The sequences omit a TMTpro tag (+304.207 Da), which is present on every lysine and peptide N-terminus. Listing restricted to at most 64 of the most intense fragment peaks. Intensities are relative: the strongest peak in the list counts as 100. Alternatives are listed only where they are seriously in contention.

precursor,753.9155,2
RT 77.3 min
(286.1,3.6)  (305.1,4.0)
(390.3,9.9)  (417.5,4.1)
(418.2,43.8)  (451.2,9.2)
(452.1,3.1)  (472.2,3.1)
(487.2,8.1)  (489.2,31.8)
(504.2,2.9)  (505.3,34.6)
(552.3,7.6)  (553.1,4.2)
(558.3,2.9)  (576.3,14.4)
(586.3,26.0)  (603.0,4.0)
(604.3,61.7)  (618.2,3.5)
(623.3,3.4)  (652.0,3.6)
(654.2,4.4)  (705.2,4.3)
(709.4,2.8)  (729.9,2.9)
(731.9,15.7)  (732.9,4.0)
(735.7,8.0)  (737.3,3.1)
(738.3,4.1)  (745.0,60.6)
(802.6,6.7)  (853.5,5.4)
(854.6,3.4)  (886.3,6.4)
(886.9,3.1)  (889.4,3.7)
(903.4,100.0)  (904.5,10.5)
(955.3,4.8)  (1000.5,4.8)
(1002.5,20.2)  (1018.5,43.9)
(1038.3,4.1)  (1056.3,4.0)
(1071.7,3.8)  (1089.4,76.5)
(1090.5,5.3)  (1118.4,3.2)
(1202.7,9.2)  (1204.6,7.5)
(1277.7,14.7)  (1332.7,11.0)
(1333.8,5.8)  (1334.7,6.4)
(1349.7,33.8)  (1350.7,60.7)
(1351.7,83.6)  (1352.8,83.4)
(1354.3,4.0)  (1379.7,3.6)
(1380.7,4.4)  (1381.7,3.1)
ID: LSVPTSEWQR (0.99)
Theoretical neutral mass: 1505.8163 Da
Error: +0.1 ppm
Bond coverage: 8 of 9
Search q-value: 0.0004
Precursor neutral mass: 1505.816 Da
Order not fixed by the main ion series: P4-T5
Ions assigned:
(286.1,3.6) [y2-NH3]  (305.1,4.0) [unknown]
(390.3,9.9) [a1]  (417.5,4.1) [unknown]
(418.2,43.8) [b1]  (451.2,9.2) [unknown]
(452.1,3.1) [unknown]  (472.2,3.1) [y3-NH3]
(487.2,8.1) [b2-H2O]  (489.2,31.8) [y3]
(504.2,2.9) [unknown]  (505.3,34.6) [b2]
(552.3,7.6) [unknown]  (553.1,4.2) [unknown]
(558.3,2.9) [unknown]  (576.3,14.4) [a3]
(586.3,26.0) [b3-H2O]  (603.0,4.0) [unknown]
(604.3,61.7) [b3]  (618.2,3.5) [y4]
(623.3,3.4) [unknown]  (652.0,3.6) [unknown]
(654.2,4.4) [unknown]  (705.2,4.3) [y5]
(709.4,2.8) [unknown]  (729.9,2.9) [unknown]
(731.9,15.7) [unknown]  (732.9,4.0) [unknown]
(735.7,8.0) [unknown]  (737.3,3.1) [unknown]
(738.3,4.1) [unknown]  (745.0,60.6) [p-H2O^2]
(802.6,6.7) [b5]  (853.5,5.4) [unknown]
(854.6,3.4) [unknown]  (886.3,6.4) [unknown]
(886.9,3.1) [unknown]  (889.4,3.7) [b6]
(903.4,100.0) [y7]  (904.5,10.5) [y7+i]
(955.3,4.8) [unknown]  (1000.5,4.8) [b7-H2O]
(1002.5,20.2) [y8]  (1018.5,43.9) [b7]
(1038.3,4.1) [unknown]  (1056.3,4.0) [unknown]
(1071.7,3.8) [unknown]  (1089.4,76.5) [y9]
(1090.5,5.3) [y9+i]  (1118.4,3.2) [unknown]
(1202.7,9.2) [unknown]  (1204.6,7.5) [b8]
(1277.7,14.7) [unknown]  (1332.7,11.0) [b9]
(1333.8,5.8) [b9+i]  (1334.7,6.4) [unknown]
(1349.7,33.8) [unknown]  (1350.7,60.7) [unknown]
(1351.7,83.6) [unknown]  (1352.8,83.4) [unknown]
(1354.3,4.0) [unknown]  (1379.7,3.6) [unknown]
(1380.7,4.4) [unknown]  (1381.7,3.1) [unknown]

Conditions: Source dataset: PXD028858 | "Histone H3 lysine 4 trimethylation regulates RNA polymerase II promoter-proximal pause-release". Sample: Mus musculus. Protease: trypsin. Instrument: Orbitrap Fusion Lumos, CID. The fragment scans are low resolution (about ±0.5 m/z).